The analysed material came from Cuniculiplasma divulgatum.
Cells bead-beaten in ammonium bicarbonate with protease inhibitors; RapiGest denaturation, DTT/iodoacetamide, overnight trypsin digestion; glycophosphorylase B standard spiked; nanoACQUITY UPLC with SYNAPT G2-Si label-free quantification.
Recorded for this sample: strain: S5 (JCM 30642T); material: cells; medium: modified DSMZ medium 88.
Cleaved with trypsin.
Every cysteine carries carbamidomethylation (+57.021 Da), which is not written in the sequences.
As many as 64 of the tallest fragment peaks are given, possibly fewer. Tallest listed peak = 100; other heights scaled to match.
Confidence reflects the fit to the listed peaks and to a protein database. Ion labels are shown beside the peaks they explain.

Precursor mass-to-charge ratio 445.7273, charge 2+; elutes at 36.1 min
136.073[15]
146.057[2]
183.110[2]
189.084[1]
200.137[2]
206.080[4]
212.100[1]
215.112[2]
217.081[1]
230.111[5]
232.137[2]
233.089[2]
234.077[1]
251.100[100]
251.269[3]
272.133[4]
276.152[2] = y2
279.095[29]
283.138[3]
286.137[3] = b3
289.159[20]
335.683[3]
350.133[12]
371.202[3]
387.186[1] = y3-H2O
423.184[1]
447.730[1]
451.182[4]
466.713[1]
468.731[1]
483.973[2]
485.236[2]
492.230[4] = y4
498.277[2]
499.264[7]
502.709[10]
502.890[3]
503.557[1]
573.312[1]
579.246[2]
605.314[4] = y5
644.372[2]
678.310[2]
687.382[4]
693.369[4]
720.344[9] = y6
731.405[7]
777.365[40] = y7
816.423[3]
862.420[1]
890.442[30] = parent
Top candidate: LGDLSEEK
Confidence in the match: 99%
Modifications: none; Calculated mass: 889.4393 Da; Explained intensity: 25%; Bond coverage: 5 of 7; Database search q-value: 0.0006; Precursor neutral mass: 889.440 Da; Residues whose order the peaks leave open: S5-E6, E7-K8